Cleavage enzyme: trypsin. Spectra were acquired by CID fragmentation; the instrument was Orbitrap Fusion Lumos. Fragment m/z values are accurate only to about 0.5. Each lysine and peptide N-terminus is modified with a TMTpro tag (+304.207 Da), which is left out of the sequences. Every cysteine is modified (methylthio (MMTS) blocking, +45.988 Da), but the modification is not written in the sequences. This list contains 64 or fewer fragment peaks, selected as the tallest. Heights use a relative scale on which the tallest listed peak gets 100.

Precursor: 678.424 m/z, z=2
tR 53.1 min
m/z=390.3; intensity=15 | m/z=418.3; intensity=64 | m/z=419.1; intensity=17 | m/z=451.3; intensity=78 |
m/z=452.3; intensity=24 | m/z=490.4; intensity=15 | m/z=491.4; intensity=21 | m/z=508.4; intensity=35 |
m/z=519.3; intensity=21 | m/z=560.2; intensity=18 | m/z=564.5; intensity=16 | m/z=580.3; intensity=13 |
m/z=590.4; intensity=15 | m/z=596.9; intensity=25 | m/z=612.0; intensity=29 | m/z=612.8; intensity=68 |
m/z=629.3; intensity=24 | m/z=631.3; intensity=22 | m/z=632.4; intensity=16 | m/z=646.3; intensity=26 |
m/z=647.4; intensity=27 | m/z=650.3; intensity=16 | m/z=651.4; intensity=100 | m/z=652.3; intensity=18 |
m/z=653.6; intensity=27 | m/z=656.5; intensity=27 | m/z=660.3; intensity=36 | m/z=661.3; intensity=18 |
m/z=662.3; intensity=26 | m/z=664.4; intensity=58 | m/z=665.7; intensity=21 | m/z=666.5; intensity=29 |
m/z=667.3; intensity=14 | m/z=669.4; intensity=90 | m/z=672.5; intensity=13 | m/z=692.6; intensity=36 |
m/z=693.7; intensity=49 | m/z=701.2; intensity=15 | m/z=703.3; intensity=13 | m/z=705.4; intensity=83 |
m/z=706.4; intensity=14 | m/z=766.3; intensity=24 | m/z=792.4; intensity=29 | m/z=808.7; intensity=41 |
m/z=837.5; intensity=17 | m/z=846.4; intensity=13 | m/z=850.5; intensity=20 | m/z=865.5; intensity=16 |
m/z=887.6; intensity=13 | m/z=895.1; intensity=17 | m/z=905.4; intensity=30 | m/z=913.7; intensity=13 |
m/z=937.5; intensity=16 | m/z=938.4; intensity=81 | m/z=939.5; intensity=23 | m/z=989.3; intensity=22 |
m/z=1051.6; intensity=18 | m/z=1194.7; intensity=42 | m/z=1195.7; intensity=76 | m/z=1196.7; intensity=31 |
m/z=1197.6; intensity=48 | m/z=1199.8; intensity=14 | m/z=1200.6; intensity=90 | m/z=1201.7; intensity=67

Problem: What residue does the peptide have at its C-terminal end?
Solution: Lysine [K].

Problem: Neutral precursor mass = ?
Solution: Computed: 1354.833 Da. Method: (m/z − 1.00728) × 2.

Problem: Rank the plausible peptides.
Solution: LTADSLK
Estimated confidence: confident

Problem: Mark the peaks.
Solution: {"651.4": "y3", "669.4": "precursor-H2O++", "705.4": "b4", "938.4": "y6", "451.3": "y1", "418.3": "b1", "905.4": "b6", "792.4": "b5", "452.3": "y1 M+1", "766.3": "y4", "939.5": "y6 M+1", "519.3": "b2", "491.4": "a2", "652.3": "y3 M+1", "837.5": "y5", "419.1": "b1 M+1", "564.5": "y2", "390.3": "a1", "590.4": "b3", "706.4": "b4 M+1", "887.6": "b6-H2O"}

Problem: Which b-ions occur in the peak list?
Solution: b1, b2, b3, b4, b5 and b6.

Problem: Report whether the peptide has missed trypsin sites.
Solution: No missed cleavages.

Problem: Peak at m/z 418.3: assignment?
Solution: m/z 418.3 is due to b1, that is, the first residue (L), charge 1+.